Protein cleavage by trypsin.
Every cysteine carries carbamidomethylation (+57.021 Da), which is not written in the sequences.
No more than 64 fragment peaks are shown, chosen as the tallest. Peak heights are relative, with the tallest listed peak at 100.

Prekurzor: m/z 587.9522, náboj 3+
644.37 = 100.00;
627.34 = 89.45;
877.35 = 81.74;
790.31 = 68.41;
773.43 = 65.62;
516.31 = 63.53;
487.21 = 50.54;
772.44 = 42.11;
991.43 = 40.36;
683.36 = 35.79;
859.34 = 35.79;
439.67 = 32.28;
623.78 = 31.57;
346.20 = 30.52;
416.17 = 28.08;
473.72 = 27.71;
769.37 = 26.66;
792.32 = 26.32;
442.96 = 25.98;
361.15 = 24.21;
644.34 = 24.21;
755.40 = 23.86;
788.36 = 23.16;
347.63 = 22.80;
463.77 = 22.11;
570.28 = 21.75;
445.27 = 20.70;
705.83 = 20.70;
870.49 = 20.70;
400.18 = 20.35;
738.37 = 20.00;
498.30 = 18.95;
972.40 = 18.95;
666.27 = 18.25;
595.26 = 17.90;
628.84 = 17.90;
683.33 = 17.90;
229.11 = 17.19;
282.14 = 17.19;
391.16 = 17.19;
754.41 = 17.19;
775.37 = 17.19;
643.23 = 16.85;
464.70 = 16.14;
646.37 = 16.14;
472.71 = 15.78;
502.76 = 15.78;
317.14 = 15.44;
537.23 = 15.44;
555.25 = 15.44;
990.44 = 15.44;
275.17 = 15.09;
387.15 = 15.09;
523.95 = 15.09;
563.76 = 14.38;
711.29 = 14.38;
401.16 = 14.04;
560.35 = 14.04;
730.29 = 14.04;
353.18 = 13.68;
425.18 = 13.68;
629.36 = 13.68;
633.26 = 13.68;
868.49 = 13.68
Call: FDHNFESLQQAVAAGK
Estimated confidence: highly likely, 90%
Runners-up: none found
Precursor mass error: -7.6 ppm
Share of listed intensity explained: 42%
Bonds covered: 7 of 15
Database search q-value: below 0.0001
Neutral mass: 1760.835 Da
Residues whose order the peaks leave open: F1-E6, V12-A13, A14-K16
Fragment ions: 275.17 -> y3 | 387.15 -> b6-NH3++ | 391.16 -> internal-NFE | 445.27 -> y5 | 487.21 -> b8-NH3++ | 516.31 -> y6 | 623.78 -> b10++ | 627.34 -> y7-NH3 | 644.37 -> y7 | 755.40 -> y8-NH3 | 772.44 -> y8 | 790.31 -> b6 | 859.34 -> b7-H2O | 868.49 -> y9-NH3 | 877.35 -> b7 | 972.40 -> b8-H2O | 990.44 -> b8